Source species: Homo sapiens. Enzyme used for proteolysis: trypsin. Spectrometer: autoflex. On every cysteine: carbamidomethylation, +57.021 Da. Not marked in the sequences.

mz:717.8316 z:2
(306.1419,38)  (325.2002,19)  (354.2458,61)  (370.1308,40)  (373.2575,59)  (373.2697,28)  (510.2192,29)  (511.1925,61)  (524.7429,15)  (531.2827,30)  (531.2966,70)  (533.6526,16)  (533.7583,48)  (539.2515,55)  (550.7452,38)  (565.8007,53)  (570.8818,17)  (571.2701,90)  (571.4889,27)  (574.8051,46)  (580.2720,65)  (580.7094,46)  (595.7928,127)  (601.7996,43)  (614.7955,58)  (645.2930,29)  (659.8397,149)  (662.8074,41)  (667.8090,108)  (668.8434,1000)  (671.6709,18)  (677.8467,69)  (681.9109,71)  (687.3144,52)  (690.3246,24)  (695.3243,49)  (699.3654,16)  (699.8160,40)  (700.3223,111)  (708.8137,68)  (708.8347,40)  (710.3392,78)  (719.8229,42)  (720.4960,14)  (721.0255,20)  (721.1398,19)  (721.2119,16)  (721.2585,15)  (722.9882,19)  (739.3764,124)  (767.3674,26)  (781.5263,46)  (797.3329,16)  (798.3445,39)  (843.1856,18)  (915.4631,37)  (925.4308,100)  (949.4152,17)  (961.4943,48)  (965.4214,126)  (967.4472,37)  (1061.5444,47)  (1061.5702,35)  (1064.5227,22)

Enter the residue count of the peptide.
Peptide length = 12 residues.

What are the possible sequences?
TSSPHKEES(+79.97)PKK - 0.99

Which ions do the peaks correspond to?
539.2515 is y4, 797.3329 is y6, 925.4308 is y7, 580.2720 is y9(2+), 510.2192 is b5, 767.3674 is b7, 354.2458 is y3-H2O, 699.3654 is y6-H3PO4, 1061.5702 is y9-H3PO4, 531.2827 is y9-H3PO4(2+), 571.2701 is y9-H2O(2+), 574.8051 is y10-H3PO4(2+), 965.4214 is b9-H3PO4, 595.7928 is b11-H3PO4(2+), 668.8434 is parent-H3PO4(2+), 708.8137 is parent-H2O(2+)